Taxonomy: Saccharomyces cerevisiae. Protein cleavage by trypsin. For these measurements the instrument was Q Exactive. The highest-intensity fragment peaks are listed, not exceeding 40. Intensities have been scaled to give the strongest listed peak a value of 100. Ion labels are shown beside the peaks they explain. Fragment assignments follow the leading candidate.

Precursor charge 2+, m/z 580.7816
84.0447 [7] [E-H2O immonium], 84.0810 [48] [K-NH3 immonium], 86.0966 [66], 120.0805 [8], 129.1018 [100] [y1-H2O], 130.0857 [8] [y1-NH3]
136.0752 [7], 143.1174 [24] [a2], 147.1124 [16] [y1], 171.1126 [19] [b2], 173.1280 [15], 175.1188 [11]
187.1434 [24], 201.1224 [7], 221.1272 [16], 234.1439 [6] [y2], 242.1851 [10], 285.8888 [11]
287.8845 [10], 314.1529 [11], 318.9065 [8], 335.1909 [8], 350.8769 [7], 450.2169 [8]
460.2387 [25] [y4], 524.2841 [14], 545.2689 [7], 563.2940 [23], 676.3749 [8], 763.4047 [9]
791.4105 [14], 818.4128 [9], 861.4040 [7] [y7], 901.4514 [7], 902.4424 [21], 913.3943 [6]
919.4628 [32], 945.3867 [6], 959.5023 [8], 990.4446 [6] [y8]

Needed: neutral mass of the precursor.
(m/z − 1.00728) × 2 = 1159.549 Da.

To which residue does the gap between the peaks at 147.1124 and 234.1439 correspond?
The spacing comes out at 87.0315. That corresponds to serine (S), residue mass 87.0320.

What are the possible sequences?
VAETNWPESK
Certainty: firm

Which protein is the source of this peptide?
Zinc-regulated transporter 2 (ZRT2, Q12436), residues 313 to 322.

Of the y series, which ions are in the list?
y1, y2, y4, y7 and y8.

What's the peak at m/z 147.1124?
m/z 147.1124 is assigned as y1, that is, the last residue (K), charge 1+.